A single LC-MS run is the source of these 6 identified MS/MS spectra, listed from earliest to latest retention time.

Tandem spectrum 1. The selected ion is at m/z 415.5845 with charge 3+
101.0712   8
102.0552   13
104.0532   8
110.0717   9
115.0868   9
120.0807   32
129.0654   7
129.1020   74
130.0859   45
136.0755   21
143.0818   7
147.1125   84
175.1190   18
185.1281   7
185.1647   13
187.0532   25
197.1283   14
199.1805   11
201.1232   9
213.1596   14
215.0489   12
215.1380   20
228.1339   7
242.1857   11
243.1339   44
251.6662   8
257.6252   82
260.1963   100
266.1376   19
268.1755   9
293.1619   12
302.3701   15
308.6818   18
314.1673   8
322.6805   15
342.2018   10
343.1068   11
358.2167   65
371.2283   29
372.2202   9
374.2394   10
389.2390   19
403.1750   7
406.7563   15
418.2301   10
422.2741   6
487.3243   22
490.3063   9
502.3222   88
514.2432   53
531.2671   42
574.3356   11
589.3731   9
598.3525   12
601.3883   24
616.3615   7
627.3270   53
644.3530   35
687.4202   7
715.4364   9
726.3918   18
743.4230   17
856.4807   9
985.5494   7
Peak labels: 147.1125 y(1) +K; 260.1963 y(2) +L; 389.2390 y(3) +E; 502.3222 y(4) +L; 251.6662 y(4)++; 601.3883 y(5) +V; 531.2671 b(4); 266.1376 b(4)++; 644.3530 b(5) +L; 322.6805 b(5)++; 743.4230 b(6) +V; 985.5494 b(8) +LE; 129.1020 y(1)-H2O; 130.0859 y(1)-NH3; 242.1857 y(2)-H2O; 371.2283 y(3)-H2O; 268.1755 b(2)-NH3; 514.2432 b(4)-NH3; 257.6252 b(4)-NH3++; 627.3270 b(5)-NH3; 314.1673 b(5)-NH3++; 726.3918 b(6)-NH3; 616.3615 a(5); 715.4364 a(6); 185.1647 int LV-CO; 213.1596 int LV; 215.1380 int LE-CO; 243.1339 int LE; 342.2018 int VLE; 403.1750 int RMD; 102.0552 imm E; 104.0532 imm M
Peptide matches:
1) KRMDLVLELK	99%
Elemental formula: C55H101N15O15S | Theoretical neutral mass: 1243.7322 Da | Precursor mass error: -0.4 ppm | Matched intensity: 69%

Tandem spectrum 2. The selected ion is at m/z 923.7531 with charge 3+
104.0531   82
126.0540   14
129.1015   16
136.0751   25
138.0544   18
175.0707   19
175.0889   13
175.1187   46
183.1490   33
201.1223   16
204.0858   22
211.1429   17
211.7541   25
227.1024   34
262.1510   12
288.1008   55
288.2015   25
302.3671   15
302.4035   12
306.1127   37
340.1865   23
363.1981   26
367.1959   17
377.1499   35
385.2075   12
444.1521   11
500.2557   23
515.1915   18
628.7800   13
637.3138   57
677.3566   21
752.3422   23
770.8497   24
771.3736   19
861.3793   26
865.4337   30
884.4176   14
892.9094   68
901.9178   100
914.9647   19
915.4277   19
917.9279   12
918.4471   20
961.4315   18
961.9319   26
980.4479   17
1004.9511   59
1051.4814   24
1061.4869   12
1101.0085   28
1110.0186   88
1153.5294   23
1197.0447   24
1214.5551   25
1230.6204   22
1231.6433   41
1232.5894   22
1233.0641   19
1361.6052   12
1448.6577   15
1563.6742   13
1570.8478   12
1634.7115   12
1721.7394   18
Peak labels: 175.1187 y(1) +R; 262.1510 y(2) +S; 363.1981 y(3) +T; 500.2557 y(4) +H; 637.3138 y(5) +H; 752.3422 y(6) +D; 865.4337 y(7) +I; 980.4479 y(8) +D; 1051.4814 y(9) +A; 1214.5551 y(10) +Y; 1361.6052 y(11) +F; 1448.6577 y(12) +S; 1563.6742 y(13) +D; 1634.7115 y(14) +A; 1721.7394 y(15) +S; 861.3793 y(15)++; 917.9279 y(16)++ +I; 961.4315 y(17)++ +S; 1004.9511 y(18)++ +S; 1061.4869 y(19)++ +I; 1110.0186 y(20)++ +P; 1153.5294 y(21)++ +S; 1197.0447 y(22)++ +S; 1232.5894 y(23)++ +A; 175.0707 b(2) +SS; 306.1127 b(3) +M; 377.1499 b(4) +A; 1101.0085 y(20)-H2O++; 288.1008 b(3)-H2O; 183.1490 int PI-CO; 201.1223 int IS; 211.1429 int PI; 385.2075 int SSPI; 104.0531 imm M; 136.0751 imm Y; 961.9319 y(17)++ iso1
Peptide matches:
1) SSMASSPISSISADSFYADIDHHTSR	99%
Elemental formula: C116H177N33O44S | Theoretical neutral mass: 2768.2348 Da | Precursor mass error: +1.0 ppm | Matched intensity: 60%

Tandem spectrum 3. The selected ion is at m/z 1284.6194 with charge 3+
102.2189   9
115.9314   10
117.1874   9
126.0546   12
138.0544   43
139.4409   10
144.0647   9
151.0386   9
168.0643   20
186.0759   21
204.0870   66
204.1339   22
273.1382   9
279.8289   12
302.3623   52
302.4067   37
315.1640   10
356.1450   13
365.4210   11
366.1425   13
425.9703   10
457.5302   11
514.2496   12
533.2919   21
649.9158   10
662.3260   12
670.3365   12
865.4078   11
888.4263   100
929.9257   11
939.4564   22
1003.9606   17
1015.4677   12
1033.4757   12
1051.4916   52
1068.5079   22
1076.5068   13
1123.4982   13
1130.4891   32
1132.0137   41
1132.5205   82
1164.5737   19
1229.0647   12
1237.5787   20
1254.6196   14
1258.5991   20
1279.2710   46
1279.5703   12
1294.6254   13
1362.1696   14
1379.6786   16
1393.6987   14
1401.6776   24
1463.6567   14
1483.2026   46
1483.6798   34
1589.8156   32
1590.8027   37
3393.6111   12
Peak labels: 204.1339 y(2) +GK; 533.2919 y(5) +SLE; 662.3260 y(6) +E; 888.4263 y(8) +PE; 1051.4916 y(9) +Y; 1164.5737 y(10) +I; 1379.6786 y(12) +NT; 1589.8156 y(14) +PI; 1483.6798 y(26)++; 514.2496 b(4); 670.3365 b(6) +GV; 1015.4677 b(9) +SEE; 1130.4891 b(10) +D; 1258.5991 b(11) +K; 865.4078 b(16)++; 1132.0137 b(20)++; 315.1640 y(3)-H2O; 1033.4757 y(9)-H2O; 929.9257 b(17)-H2O++; 1123.4982 b(20)-NH3++; 356.1450 int PEE; 1132.5205 b(20)++ iso1; 1590.8027 y(14) iso1
Peptide matches:
1) RYGHGVSEEDKGFGPIFEEQPINTIYPEESLEGK	90%
Elemental formula: C172H255N43O58 | Theoretical neutral mass: 3850.8326 Da | Precursor mass error: +1.0 ppm | Matched intensity: 47%

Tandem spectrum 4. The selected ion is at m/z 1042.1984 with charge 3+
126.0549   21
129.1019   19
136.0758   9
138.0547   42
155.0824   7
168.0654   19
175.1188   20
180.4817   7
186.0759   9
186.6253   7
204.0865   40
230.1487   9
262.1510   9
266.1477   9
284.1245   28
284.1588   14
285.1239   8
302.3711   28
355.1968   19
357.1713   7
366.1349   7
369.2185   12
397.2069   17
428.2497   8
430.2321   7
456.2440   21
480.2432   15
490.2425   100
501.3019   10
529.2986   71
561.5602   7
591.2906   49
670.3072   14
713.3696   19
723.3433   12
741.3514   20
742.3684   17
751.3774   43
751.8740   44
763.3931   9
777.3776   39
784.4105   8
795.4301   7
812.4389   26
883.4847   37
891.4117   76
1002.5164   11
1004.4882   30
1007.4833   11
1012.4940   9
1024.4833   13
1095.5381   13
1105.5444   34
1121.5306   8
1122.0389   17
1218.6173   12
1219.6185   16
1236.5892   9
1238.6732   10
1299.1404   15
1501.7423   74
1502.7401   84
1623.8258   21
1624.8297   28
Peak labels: 175.1188 y(1) +R; 262.1510 y(2) +S; 490.2425 y(4) +PM; 591.2906 y(5) +T; 777.3776 y(6) +W; 891.4117 y(7) +N; 1004.4882 y(8) +I; 1105.5444 y(9) +T; 1218.6173 y(10) +L; 1501.7423 y(13) +PGE; 751.3774 y(13)++; 1121.5306 y(23)++; 230.1487 b(2) +TK; 430.2321 b(4) +EA; 529.2986 b(5) +V; 713.3696 b(7) +PS; 812.4389 b(8) +V; 883.4847 b(9) +A; 1623.8258 b(19); 742.3684 y(13)-H2O++; 795.4301 b(8)-NH3; 501.3019 a(5); 155.0824 int PG; 266.1477 int VPS-H2O; 284.1245 int PGE; 284.1588 int VPS; 355.1968 int AVPS; 397.2069 int EAVP; 428.2497 int KEAV; 285.1239 int PGE iso1; 751.8740 y(13)++ iso1; 1122.0389 y(23)++ iso1; 1219.6185 y(10) iso1; 1502.7401 y(13) iso1; 1624.8297 b(19) iso1
Peptide matches:
1) TKEAVPSVAPSGLSGGGGAPGELTINWTPMSR	99%
Elemental formula: C135H218N38O45S | Theoretical neutral mass: 3123.5659 Da | Precursor mass error: +2.4 ppm | Matched intensity: 71%

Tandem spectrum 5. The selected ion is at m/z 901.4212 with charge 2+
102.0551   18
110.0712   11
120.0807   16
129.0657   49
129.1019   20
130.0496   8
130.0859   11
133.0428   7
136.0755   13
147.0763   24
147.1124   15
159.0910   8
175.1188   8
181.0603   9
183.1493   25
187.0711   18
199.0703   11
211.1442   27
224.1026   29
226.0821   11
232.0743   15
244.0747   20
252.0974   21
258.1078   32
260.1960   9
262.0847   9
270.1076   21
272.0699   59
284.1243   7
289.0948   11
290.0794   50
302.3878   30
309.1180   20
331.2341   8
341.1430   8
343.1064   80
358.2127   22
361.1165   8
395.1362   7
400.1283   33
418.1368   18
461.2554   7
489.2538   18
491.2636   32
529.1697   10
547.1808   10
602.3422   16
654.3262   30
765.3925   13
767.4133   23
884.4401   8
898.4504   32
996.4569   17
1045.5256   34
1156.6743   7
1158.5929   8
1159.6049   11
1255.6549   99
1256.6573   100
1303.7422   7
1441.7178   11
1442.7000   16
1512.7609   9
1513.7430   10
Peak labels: 147.1124 y(1) +K; 260.1960 y(2) +I; 331.2341 y(3) +A; 491.2636 y(4) +C(cam); 654.3262 y(5) +Y; 767.4133 y(6) +L; 898.4504 y(7) +M; 1045.5256 y(8) +F; 1158.5929 y(9) +L; 1255.6549 y(10) +P; 1441.7178 y(12) +GE; 1512.7609 y(13) +A; 290.0794 b(2) +EC(cam); 361.1165 b(3) +A; 418.1368 b(4) +G; 547.1808 b(5) +E; 129.1019 y(1)-H2O; 130.0859 y(1)-NH3; 272.0699 b(2)-H2O; 343.1064 b(3)-H2O; 400.1283 b(4)-H2O; 529.1697 b(5)-H2O; 102.0551 a(1); 262.0847 a(2); 129.0657 int AG; 183.1493 int PL-CO; 187.0711 int GE; 211.1442 int PL; 232.0743 int C(cam)A; 258.1078 int AGE; 284.1243 int GEP; 289.0948 int C(cam)AG; 358.2127 int PLF; 395.1362 int YC(cam)A; 489.2538 int PLFM; 602.3422 int PLFML; 765.3925 int PLFMLY; 120.0807 imm F; 133.0428 imm C(cam); 136.0755 imm Y; 1159.6049 y(9) iso1; 1256.6573 y(10) iso1; 1442.7000 y(12) iso1; 1513.7430 y(13) iso1
Peptide matches:
1) EC(cam)AGEPLFMLYC(cam)AIK	99%
Elemental formula: C80H124N18O23S3 | Theoretical neutral mass: 1800.8249 Da | Precursor mass error: +1.6 ppm | Matched intensity: 79%

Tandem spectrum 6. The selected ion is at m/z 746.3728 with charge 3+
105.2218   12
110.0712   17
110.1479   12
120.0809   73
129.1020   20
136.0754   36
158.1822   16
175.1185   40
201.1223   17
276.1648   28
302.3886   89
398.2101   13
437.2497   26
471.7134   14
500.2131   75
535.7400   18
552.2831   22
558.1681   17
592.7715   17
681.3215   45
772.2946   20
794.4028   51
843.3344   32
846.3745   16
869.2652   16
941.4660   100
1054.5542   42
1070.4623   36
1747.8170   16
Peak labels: 175.1185 y(1) +R; 437.2497 y(3) +YV; 681.3215 y(5) +ED; 794.4028 y(6) +L; 941.4660 y(7) +F; 1054.5542 y(8) +L; 772.2946 b(7); 843.3344 b(8) +A; 1070.4623 b(11) +VGA; 120.0809 imm F; 136.0754 imm Y
Peptide matches:
1) MPEMPADAVGALLFLEDYVR	99%
Elemental formula: C101H157N23O30S2 | Theoretical neutral mass: 2236.0908 Da | Precursor mass error: +2.6 ppm | Matched intensity: 54%

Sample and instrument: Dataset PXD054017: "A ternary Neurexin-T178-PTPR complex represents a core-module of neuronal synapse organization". Species listed for the study: Mus musculus and Rattus norvegicus. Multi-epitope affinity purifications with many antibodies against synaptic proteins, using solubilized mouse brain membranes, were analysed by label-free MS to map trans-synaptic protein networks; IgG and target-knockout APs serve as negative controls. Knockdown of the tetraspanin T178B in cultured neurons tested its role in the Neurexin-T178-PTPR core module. Conditions of this sample: material: brain membrane fraction; treatment: none (input membranes); method: Q Exactive HF-X, HCD top25. Proteins were cut into peptides with trypsin. Fragmentation mode: HCD.